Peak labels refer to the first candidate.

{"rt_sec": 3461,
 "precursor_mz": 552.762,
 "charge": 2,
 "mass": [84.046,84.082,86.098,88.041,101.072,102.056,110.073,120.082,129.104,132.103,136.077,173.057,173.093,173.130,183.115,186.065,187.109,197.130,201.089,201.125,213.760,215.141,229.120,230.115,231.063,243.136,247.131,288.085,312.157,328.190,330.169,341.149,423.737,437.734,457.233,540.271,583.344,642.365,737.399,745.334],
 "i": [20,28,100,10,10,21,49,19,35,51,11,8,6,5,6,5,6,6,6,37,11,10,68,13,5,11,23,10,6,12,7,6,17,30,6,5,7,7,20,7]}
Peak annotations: 84.046 immonium E-H2O, 86.098 immonium L/I, 88.041 immonium D, 101.072 immonium Q, 102.056 immonium E, 132.103 y1, 173.057 internal GD, 201.125 a2, 229.120 b2, 230.115 internal TQ, 231.063 internal DD, 247.131 y2, 288.085 internal GDD, 312.157 internal VET-H2O, 328.190 b3, 330.169 internal VET, 457.233 b4, 540.271 b5-H2O
Candidates, best first:
  VEVETQGDDL: secure
Chemical formula: C45H73N11O21; Cleavages seen: 5 of 9; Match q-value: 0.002; Order taken from the database: V1-E2, T5-D8

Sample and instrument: The biological source of the sample is Homo sapiens. Conditions of this sample: strain: HAP1; material: cultured cells; extract: HLA class I immunopeptides (W6/32 immunoprecipitation). There was no protease digestion in this experiment. Tandem mass spectra were obtained on Q Exactive HF by means of HCD fragmentation.